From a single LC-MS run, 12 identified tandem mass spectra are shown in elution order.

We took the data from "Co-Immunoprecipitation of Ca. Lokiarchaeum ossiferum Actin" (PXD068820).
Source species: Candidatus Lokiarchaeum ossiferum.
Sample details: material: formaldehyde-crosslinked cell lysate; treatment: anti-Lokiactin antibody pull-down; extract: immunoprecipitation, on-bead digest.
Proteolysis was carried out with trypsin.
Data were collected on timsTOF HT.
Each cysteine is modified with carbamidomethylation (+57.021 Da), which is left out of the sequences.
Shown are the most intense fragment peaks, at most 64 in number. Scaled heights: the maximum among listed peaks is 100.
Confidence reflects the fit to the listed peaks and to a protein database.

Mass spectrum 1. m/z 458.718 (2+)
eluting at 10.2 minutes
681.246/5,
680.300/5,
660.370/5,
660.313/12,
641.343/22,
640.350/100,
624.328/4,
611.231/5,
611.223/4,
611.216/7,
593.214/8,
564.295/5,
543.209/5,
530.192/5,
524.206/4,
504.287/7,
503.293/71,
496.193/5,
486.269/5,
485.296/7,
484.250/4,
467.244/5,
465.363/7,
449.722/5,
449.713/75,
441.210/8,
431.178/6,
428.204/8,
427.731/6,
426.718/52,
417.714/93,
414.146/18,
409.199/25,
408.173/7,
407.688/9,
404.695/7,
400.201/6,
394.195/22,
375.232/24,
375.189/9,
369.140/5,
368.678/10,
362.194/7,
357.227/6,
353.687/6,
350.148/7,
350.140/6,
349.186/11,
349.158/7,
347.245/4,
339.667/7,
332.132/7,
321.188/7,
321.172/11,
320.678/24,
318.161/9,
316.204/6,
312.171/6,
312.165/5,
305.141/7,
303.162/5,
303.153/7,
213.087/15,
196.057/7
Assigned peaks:
* 640.350 = y5
* 449.713 = p-H2O++
* 503.293 = y4
* 426.718 = p-CH4SO++
* 375.232 = y3
* 320.678 = y5++
* 394.195 = y6++
* 414.146 = b3
* 213.087 = b2-CH4SO
* 362.194 = y6-CH4SO++
* 357.227 = y3-H2O
* 312.165 = y5-NH3++
* 486.269 = y4-NH3
* 611.223 = b5-H2O
Top candidate: EM(ox)HQSIR
Probability: 0.95
Explained intensity: 49%
Bond coverage: 4 of 6
Source protein: 2-aminoethylphosphonate--pyruvate transaminase (NEF87_002045, A0ABY6HQH5)
Order taken from the database: S5-R7

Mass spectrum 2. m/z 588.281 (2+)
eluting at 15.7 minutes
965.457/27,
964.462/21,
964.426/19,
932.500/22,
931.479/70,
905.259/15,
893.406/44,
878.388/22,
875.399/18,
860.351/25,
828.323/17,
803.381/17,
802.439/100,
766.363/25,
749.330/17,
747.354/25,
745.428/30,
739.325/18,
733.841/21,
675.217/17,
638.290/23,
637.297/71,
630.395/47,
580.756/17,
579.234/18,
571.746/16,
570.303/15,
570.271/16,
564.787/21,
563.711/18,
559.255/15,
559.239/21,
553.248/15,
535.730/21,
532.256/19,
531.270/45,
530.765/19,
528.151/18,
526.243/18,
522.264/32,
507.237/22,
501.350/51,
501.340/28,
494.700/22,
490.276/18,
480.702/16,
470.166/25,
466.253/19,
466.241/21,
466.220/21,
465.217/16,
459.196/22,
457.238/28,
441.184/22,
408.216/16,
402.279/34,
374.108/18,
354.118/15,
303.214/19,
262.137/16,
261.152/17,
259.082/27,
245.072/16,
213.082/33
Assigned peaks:
* 802.439 = y7
* 931.479 = y8
* 501.350 = y4
* 630.395 = y5
* 402.279 = y3
* 522.264 = y9-NH3++
* 745.428 = y6
* 457.238 = y8-H2O++
* 466.241 = y8++
* 303.214 = y2
* 530.765 = y9++
* 528.151 = b5-H2O
* 675.217 = b6
* 245.072 = b2
Top candidate: DEEGDEVVRK
Probability: 0.99
Explained intensity: 31%
Bond coverage: 8 of 9
Source protein: Serine--tRNA ligase (NEF87_002830, A0ABY6HSQ2)
Order taken from the database: R9-K10

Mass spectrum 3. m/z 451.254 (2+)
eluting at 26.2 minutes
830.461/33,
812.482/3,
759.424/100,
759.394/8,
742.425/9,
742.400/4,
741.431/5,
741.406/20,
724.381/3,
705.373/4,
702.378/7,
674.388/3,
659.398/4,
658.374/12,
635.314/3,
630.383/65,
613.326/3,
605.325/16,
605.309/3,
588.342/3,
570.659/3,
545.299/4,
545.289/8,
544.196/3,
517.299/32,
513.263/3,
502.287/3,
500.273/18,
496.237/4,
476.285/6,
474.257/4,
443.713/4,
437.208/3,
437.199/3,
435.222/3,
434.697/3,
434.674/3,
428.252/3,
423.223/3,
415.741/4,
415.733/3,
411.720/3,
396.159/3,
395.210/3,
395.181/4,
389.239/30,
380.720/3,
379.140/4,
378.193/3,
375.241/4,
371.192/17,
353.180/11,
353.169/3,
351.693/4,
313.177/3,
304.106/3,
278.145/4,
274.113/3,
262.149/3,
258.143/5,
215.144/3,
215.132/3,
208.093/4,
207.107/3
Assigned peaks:
* 759.424 = y6
* 630.383 = y5
* 830.461 = y7
* 517.299 = y4
* 389.239 = y3
* 500.273 = y4-NH3
* 371.192 = int. ELQ
* 353.180 = int. ELQ-H2O
* 258.143 = y2-H2O
* 496.237 = b5-NH3
* 742.400 = y6-NH3
* 513.263 = b5
* 415.733 = y7++
Top candidate: AAELQIEK
Probability: 0.99
Explained intensity: 59%
Bond coverage: 5 of 7
Source protein: Tetratricopeptide repeat protein (NEF87_004034, A0ABY6HYW2)
Order taken from the database: I6-K8

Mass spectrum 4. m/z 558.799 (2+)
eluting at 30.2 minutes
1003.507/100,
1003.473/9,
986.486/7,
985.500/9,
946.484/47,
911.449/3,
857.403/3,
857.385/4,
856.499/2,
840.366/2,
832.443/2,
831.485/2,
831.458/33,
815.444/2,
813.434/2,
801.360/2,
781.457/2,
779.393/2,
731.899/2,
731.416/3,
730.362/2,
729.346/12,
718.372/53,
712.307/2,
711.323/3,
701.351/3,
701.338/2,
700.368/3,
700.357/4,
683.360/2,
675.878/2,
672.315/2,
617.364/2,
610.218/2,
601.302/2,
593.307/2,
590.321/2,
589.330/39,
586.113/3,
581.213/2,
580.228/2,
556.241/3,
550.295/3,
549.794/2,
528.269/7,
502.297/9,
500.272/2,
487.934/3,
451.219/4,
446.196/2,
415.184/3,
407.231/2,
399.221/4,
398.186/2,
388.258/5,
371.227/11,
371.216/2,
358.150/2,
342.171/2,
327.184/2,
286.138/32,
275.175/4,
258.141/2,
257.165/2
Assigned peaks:
* 1003.507 = y9
* 718.372 = y6
* 946.484 = y8
* 589.330 = y5
* 831.458 = y7
* 286.138 = b3
* 729.346 = b7
* 371.227 = y3-NH3
* 502.297 = y4
* 985.500 = y9-H2O
* 528.269 = b5
* 986.486 = y9-NH3
* 388.258 = y3
* 399.221 = b4
* 275.175 = y2
* 700.368 = y6-H2O
* 711.323 = b7-H2O
* 701.351 = y6-NH3
* 550.295 = p-NH3++
* 415.184 = int. GDLE
* 258.141 = a3
* 549.794 = p-H2O++
* 500.272 = a5
* 712.307 = b7-NH3
* 407.231 = y7-H2O++
* 813.434 = y7-H2O
Top candidate: IGDLESNLQK
Probability: 0.99
Explained intensity: 81%
Bond coverage: 8 of 9
Source protein: Chromosome partition protein Smc (NEF87_004941, A0ABY6HYP9)
Order taken from the database: Q9-K10

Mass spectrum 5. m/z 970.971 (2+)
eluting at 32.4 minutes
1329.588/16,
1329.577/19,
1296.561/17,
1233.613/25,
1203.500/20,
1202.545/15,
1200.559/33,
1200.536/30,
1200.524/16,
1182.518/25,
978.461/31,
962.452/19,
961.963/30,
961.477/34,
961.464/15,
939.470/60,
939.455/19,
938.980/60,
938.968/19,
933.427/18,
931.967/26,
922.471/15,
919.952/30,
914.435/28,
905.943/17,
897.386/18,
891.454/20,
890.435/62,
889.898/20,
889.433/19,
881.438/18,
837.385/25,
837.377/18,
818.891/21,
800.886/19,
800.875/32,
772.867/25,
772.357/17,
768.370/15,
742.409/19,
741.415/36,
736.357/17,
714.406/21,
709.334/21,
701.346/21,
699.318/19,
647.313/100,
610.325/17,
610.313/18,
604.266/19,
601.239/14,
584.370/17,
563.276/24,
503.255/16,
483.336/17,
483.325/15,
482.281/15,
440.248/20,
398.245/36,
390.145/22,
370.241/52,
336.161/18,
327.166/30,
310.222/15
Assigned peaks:
* 938.980 = p-CH4SO++
* 398.245 = b5
* 741.415 = b8
* 800.875 = y15++
* 1200.536 = y11
* 961.963 = p-H2O++
* 914.435 = y18++
* 1182.518 = y11-H2O
* 1329.577 = y12
* 962.452 = p-NH3++
* 837.377 = y8
* 772.357 = y14++
Top candidate: IGGIGITEPEHGSDAVNM(ox)K
Probability: 0.90
Explained intensity: 22%
Bond coverage: 6 of 18
Source protein: Crotonobetainyl-CoA reductase (NEF87_003131, A0ABY6HW85)
Order taken from the database: G2-I4, I6-T7, P9-H11, G12-K19

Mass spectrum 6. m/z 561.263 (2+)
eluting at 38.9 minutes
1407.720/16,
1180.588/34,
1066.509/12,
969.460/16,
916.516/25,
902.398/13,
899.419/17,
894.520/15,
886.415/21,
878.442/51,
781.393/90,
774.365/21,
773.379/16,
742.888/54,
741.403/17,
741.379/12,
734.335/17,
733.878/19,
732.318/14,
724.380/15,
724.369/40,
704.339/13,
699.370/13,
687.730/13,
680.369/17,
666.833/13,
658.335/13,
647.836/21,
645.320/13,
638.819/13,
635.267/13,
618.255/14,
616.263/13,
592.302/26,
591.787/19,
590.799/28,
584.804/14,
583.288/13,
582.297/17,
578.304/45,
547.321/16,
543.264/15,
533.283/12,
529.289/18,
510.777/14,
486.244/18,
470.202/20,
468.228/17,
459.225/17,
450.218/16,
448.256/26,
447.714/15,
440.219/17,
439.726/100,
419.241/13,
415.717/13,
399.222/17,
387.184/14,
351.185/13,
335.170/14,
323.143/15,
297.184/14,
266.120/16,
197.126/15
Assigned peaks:
* 439.726 = y8++
* 781.393 = y7
* 878.442 = y8
* 724.369 = y6
* 448.256 = y4
* 468.228 = y9++
* 459.225 = y9-H2O++
* 335.170 = y3
Top candidate: EGGPGFELGMK
Probability: 0.99
Explained intensity: 27%
Bond coverage: 6 of 10
Source protein: Crotonobetainyl-CoA reductase (NEF87_000329, A0ABY6HN94)
Order taken from the database: E1-G2, F6-E7, G9-K11

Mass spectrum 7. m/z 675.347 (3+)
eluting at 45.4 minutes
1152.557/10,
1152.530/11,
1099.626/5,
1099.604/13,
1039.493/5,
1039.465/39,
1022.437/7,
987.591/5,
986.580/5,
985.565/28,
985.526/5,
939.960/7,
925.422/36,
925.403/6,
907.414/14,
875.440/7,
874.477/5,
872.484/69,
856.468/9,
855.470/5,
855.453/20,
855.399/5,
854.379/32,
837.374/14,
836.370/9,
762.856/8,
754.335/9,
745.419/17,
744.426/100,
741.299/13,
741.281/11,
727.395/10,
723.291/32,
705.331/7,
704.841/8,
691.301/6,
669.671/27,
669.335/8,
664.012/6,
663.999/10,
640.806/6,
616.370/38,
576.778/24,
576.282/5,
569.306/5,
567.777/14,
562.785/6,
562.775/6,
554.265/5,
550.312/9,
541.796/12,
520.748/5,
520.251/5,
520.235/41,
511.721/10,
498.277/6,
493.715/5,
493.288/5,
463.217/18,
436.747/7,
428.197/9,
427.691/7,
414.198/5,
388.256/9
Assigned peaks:
* 744.426 = y6
* 872.484 = y7
* 520.235 = b9++
* 1039.465 = b9
* 616.370 = y5
* 925.422 = b8
* 854.379 = b7
* 723.291 = b6-H2O
* 985.565 = y8
* 669.671 = p-NH3+++
* 576.778 = b10++
* 855.453 = y7-NH3
* 463.217 = b8++
* 907.414 = b8-H2O
* 567.777 = b10-H2O++
* 741.299 = b6
* 1099.604 = y9
* 541.796 = y9-NH3++
* 727.395 = y6-NH3
* 511.721 = b9-NH3++
* 1152.557 = b10
* 836.370 = b7-H2O
* 550.312 = y9++
* 388.256 = y3
* 669.335 = p-H2O+++
* 704.841 = b12++
* 875.440 = b15++
* 427.691 = b7++
* 436.747 = y7++
* 1022.437 = b9-NH3
* 640.806 = b11++
* 493.288 = y8++
Top candidate: EQMHSQLANLQQDLLQK
Probability: 0.99
Explained intensity: 76%
Bond coverage: 9 of 16
Source protein: Chromosome partition protein Smc (NEF87_002809, A0ABY6HSN6)
Order taken from the database: E1-Q6, D13-L14, Q16-K17

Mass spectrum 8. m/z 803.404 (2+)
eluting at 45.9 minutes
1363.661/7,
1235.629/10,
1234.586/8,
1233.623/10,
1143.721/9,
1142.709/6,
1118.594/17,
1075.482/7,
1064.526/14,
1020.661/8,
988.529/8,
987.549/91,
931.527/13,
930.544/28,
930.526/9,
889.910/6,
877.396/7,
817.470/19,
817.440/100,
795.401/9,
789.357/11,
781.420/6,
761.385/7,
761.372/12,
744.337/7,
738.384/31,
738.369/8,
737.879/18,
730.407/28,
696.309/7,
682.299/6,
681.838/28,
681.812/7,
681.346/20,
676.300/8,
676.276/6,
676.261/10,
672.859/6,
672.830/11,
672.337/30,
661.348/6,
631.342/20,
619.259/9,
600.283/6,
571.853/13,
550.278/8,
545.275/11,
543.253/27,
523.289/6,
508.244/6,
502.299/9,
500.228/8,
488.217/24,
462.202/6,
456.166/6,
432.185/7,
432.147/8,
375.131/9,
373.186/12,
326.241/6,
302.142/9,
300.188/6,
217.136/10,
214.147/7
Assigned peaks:
* 817.440 = y7
* 987.549 = y9
* 738.384 = y13++ M+1
* 672.337 = y12-H2O++
* 730.407 = y6
* 488.217 = b4
* 631.342 = y5
* 681.346 = y12++
* 737.879 = y13++
* 1118.594 = y10
* 373.186 = b3
* 761.372 = a7
* 672.830 = y12-NH3++
* 789.357 = b7
* 1233.623 = y11
* 217.136 = a2
* 502.299 = y4
* 375.131 = int. QDM
* 619.259 = b5
* 930.526 = y8
* 676.276 = b6
Top candidate: MLQDMGISVEQNLK
Probability: 0.99
Explained intensity: 55%
Bond coverage: 10 of 13
Source protein: Ferredoxin--NADP reductase (NEF87_004805, A0ABY6HYA4)
Order taken from the database: Q11-K14

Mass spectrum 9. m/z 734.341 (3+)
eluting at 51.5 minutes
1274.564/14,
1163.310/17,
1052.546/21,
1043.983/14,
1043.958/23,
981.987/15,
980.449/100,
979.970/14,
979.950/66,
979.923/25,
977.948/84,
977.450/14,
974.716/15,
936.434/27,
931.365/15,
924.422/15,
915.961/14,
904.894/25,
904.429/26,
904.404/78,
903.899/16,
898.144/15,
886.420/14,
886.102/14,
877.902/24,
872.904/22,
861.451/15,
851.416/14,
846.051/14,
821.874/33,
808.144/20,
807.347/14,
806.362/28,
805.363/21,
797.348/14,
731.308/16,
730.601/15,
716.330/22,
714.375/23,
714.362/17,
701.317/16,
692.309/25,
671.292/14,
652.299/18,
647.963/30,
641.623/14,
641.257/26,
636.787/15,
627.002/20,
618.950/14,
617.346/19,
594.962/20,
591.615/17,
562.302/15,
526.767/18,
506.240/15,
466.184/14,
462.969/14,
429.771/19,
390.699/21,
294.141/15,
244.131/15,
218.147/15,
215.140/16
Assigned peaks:
* 980.449 = y16++ M+1
* 979.950 = y16++
* 821.874 = y13++
* 936.434 = y15++
* 692.309 = y11-NH3++
* 215.140 = a2
* 636.787 = y10++
* 931.365 = y7
* 671.292 = b6-NH3
* 466.184 = y7++
Top candidate: ELSTQEIQDIINDCTHER
Probability: 0.90
Explained intensity: 23%
Bond coverage: 5 of 17
Source protein: AMP phosphorylase (NEF87_004614, A0ABY6I0V2)
Order taken from the database: E1-L2, T4-Q5, E6-Q8, D9-I11, N12-R18

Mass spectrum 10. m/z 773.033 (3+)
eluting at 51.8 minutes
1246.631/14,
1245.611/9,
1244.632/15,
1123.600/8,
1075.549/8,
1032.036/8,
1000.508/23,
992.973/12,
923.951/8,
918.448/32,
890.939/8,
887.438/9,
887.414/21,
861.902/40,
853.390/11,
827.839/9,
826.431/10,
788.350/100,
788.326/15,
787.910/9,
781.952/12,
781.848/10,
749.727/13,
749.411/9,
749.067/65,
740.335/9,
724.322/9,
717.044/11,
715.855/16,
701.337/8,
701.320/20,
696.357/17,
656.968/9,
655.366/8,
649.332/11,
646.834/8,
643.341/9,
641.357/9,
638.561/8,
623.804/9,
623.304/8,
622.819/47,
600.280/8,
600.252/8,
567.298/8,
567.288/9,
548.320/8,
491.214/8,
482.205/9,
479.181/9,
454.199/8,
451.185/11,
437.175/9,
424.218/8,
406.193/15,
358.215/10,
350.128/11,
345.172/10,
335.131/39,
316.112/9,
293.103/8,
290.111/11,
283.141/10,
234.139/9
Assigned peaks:
* 788.350 = y7
* 622.819 = y11++
* 861.902 = y15++
* 335.131 = b3
* 918.448 = y16++
* 1000.508 = y9
* 887.414 = y8
* 701.320 = y6
* 715.855 = y13++
* 1244.632 = y11
* 853.390 = y15-NH3++
* 358.215 = int. PFL
* 482.205 = b4
* 479.181 = int. YEGE
* 740.335 = b6-H2O
* 316.112 = int. EGE
* 600.280 = y5
Top candidate: GNYFIYEGEPFLVSTNDHSK
Probability: 0.99
Explained intensity: 45%
Bond coverage: 10 of 19
Source protein: Translation initiation factor 5A (NEF87_004014, A0ABY6HZ57)
Order taken from the database: G1-Y3, Y6-E7, G8-E9, P10-F11, N16-K20

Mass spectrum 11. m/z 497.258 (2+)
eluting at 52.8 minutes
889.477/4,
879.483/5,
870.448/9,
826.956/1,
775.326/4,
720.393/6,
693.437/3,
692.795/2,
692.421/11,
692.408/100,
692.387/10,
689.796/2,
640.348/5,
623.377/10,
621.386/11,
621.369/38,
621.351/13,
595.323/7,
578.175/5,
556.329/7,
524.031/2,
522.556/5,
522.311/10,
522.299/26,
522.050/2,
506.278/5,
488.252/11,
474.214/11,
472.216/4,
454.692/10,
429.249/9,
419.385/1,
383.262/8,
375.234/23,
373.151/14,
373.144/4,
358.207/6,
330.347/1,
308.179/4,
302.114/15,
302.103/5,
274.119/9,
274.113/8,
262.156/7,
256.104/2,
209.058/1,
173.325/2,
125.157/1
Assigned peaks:
* 692.408 = y6
* 621.369 = y5
* 522.299 = y4
* 375.234 = y3
* 302.114 = b2
* 373.151 = b3
* 488.252 = p-H2O++
* 274.119 = a2
* 262.156 = y2
* 358.207 = y3-NH3
* 472.216 = b4
Top candidate: DWAVFLSR
Probability: 0.99
Explained intensity: 55%
Bond coverage: 5 of 7
Source protein: Dihydromethanophenazine:CoB--CoM heterodisulfide reductase subunit D (NEF87_000687, A0ABY6HLL8)
Order taken from the database: D1-W2, S7-R8

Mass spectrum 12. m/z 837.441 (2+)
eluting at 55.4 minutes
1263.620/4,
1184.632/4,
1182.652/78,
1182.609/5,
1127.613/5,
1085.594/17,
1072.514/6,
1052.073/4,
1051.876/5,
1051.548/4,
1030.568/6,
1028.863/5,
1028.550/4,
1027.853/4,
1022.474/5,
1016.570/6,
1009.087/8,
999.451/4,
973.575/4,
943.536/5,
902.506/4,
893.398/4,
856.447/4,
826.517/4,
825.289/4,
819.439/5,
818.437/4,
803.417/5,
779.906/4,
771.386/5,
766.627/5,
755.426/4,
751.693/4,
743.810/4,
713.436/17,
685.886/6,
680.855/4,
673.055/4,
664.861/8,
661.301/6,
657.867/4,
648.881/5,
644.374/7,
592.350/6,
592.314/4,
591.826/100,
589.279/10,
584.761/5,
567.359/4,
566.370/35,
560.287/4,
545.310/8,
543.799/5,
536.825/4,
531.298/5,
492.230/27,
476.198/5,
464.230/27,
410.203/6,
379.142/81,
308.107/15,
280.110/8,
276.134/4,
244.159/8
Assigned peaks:
* 591.826 = y12++
* 379.142 = b3
* 1182.652 = y12
* 464.230 = a4
* 492.230 = b4
* 1085.594 = y11
* 308.107 = b2
* 589.279 = b5
* 280.110 = a2
* 818.437 = y8
* 1184.632 = b12
* 856.447 = b8
Top candidate: CFALPPGIAVSAISDR
Probability: 0.90
Explained intensity: 56%
Bond coverage: 6 of 15
Source protein: 2-aminoethylphosphonate--pyruvate transaminase (NEF87_002045, A0ABY6HQH5)
Order taken from the database: C1-F2, P6-I8, A9-A12, I13-R16